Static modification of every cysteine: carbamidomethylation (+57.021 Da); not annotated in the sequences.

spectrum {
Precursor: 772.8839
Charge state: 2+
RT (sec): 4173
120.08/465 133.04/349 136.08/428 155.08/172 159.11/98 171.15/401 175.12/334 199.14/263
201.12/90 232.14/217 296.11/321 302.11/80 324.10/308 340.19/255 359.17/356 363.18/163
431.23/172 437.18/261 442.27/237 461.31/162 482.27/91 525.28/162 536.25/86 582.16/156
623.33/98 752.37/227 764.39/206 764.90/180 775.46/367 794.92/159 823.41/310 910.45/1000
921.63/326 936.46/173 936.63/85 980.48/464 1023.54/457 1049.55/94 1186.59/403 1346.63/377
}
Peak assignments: 175.12 (y1); 232.14 (y2); 363.18 (y3); 623.33 (y5); 752.37 (y6); 823.41 (y7); 910.45 (y8); 1023.54 (y9); 1186.59 (y10); 1346.63 (y11); 199.14 (b2); 359.17 (b3); 171.15 (a2); 201.12 (internal LS); 296.11 (internal CY-28); 324.10 (internal CY); 437.18 (internal CYL); 536.25 (internal VCYL); 120.08 (imm. F); 133.04 (imm. C(cam)); 136.08 (imm. Y)
Sequence: VVCYLSAEFLMGR
Match confidence: almost certain
Explained intensity: 66%
Protein match: Alpha-1,4 glucan phosphorylase (glgP, P73546)
Location: 95-107
Species: Synechocystis sp.
Observed mass: 1543.753 Da
Order not fixed by the main ion series: F9-L10

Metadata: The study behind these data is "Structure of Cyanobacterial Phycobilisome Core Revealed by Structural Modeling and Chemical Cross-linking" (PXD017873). The origin of the sample is Synechocystis sp. PCC 6803 substr. GT-S. Sample conditions: treatment: BS3 chemical cross-linking. Proteolytic enzyme: trypsin. Spectra were acquired on Q Exactive HF.